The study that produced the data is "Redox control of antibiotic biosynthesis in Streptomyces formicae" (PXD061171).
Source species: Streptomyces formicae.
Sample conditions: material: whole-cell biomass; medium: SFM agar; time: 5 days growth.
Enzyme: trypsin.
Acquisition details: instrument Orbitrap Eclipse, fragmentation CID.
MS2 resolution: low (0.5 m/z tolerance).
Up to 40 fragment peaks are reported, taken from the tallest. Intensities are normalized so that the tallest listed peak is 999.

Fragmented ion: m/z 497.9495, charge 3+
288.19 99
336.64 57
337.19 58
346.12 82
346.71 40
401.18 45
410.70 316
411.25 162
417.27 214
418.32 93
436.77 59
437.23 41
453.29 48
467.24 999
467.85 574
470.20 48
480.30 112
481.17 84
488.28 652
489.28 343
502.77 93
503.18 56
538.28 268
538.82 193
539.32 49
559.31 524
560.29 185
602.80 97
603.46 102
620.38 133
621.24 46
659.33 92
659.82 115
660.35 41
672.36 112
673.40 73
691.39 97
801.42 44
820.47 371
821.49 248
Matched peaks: 288.19 y2, 417.27 y3, 488.28 y4, 559.31 y5, 672.36 y6, 336.64 y6(2+), 801.42 y7, 401.18 y7(2+), 436.77 y8(2+), 620.38 b3, 691.39 b4, 820.47 b5, 410.70 b5(2+), 467.24 b6(2+), 502.77 b7(2+), 538.28 b8(2+), 602.80 b9(2+), 659.82 b10(2+), 470.20 y4-H2O, 560.29 y5 M+1, 621.24 b3 M+1, 821.49 b5 M+1
ID: [TMTpro]-ESVAELAAEIR - 0.99
Theoretical neutral mass: 1490.8265 Da
Precursor mass error: +0.1 ppm
Matched intensity: 68%
Backbone bonds with an ion: 8 of 10
Protein match: Transcriptional regulator, PadR family (KY5_5407c, A0A291QG53)
Location: 97-107
Protein's organism: Streptomyces formicae
Order not shown by the fragments: E1-V3